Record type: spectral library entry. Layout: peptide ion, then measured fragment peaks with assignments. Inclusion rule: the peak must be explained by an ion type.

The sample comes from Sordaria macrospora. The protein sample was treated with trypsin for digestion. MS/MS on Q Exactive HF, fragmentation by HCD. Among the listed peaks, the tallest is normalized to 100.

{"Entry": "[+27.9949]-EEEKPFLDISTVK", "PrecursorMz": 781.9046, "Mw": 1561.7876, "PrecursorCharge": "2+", "mz_values": [120.0814,129.1026,130.0501,130.0862,147.1125,158.0456,217.1335,229.1178,240.1347,245.1290,246.1817,258.1458,259.0944,269.0765,287.0873,434.2601,473.2397,547.3529,586.3214,641.2790,662.3771,673.3550,775.4545,922.5263,1001.5587,1016.4485,1019.5818], "intensity_values": [10,100,4,8,15,3,2,2,31,3,7,3,3,7,19,13,20,14,5,2,4,3,4,7,4,9,71], "ion": ["imm(F)","y1-18","a1","y1-17","y1","b1","internal PF-28","internal LD","internal EK-18","internal PF","y2","internal EK","a2","b2-18","b2","y4","internal PFLD","y5","internal PFLDI","b5","y6","internal PFLDIS","y7","y8","y9-18","b8","y9"]}
Reliability: 90%

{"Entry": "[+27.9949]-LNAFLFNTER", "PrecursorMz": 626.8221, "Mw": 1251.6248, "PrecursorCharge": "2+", "mz_values": [87.0561,114.0918,120.0813,142.0859,175.1196,256.1289,299.1710,327.1670,519.2522,666.3232,779.4034,926.4771], "intensity_values": [28,23,12,9,22,100,21,61,31,47,47,30], "ion": ["imm(N)","a1","imm(F)","b1","y1","b2","a3","b3","y4","y5","y6","y7"]}
Reliability: 90%